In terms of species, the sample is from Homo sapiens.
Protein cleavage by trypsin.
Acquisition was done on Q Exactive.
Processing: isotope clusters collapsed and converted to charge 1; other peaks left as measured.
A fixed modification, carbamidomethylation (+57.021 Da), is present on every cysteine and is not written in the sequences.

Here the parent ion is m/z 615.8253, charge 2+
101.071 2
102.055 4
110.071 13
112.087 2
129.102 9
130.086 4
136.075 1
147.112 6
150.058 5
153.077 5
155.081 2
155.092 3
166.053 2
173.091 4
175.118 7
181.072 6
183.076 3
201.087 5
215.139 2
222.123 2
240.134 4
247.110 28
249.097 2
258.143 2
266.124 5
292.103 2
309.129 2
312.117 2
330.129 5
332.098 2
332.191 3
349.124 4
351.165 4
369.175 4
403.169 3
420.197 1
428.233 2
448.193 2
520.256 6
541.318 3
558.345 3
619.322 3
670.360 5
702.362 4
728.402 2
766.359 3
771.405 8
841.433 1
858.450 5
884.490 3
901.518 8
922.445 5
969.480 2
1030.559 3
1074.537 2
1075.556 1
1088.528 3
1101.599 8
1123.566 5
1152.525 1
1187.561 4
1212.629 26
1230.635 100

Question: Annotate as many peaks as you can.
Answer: 1230.635 parent | 901.518 y(7) | 1101.599 y(9) | 771.405 y(6)-NH3 | 175.118 y(1) | 520.256 b(9)-NH3(2+) | 201.087 b(2) | 670.360 y(5)-NH3 | 330.129 b(3) | 102.055 a(1) | 173.091 a(2) | 1030.559 y(8) | 183.076 b(2)-H2O | 541.318 y(4)-NH3 | 884.490 y(7)-NH3 | 558.345 y(4) | 112.087 Imm-R-NH3 | 312.117 b(3)-H2O | 428.233 y(3)-NH3

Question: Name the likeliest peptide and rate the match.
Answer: EAELTEINRR
Confidence: 99%

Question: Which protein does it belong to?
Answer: 1-phosphatidylinositol 4,5-bisphosphate phosphodiesterase beta-3 (PLCB3, Q01970), residues 1118 to 1127.

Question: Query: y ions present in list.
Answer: y1, y4, y7, y8 and y9.

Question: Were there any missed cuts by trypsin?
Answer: 1, after R9.

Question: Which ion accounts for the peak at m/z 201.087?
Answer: The ion at m/z 201.087 is b(2), corresponding to the first 2 residues (EA), charge 1+.